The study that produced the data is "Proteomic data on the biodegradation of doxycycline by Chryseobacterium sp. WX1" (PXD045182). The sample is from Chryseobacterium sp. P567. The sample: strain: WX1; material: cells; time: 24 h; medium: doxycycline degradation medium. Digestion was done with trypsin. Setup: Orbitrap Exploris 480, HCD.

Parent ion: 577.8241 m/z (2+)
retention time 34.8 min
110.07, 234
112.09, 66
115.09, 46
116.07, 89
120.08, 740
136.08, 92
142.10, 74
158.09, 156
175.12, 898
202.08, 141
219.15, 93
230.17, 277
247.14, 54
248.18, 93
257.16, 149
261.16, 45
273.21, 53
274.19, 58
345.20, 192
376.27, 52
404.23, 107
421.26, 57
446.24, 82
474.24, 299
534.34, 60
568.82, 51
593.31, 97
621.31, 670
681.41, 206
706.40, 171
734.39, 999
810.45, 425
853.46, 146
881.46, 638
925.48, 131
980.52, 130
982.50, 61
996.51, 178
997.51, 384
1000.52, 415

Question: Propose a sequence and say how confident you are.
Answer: (tmt)-DEFLFVR
Match probability: 0.99

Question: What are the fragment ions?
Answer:
- b4, 734.39
- y1, 175.12
- Imm-F, 120.08
- b3, 621.31
- b5, 881.46
- y6, 810.45
- b2, 474.24
- tag ion, 230.17
- y5, 681.41
- b1, 345.20
- a4, 706.40
- y1-NH3, 158.09
- y2-NH3, 257.16
- a5, 853.46
- b6, 980.52
- y3-NH3, 404.23
- a3, 593.31
- int FV-CO, 219.15
- a2, 446.24
- Imm-R-NH3, 112.09
- y4, 534.34
- y2, 274.19
- y3, 421.26
- int FV, 247.14
- precursor-H2O(2+), 568.82
- int FL, 261.16

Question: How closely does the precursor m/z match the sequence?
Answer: That is an error of +0.2 ppm, since the calculated m/z is 577.8240.

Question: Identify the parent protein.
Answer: Response regulator transcription factor (EU348_21005, A0A411DT25, Chryseobacterium indologenes), residues 129 to 135.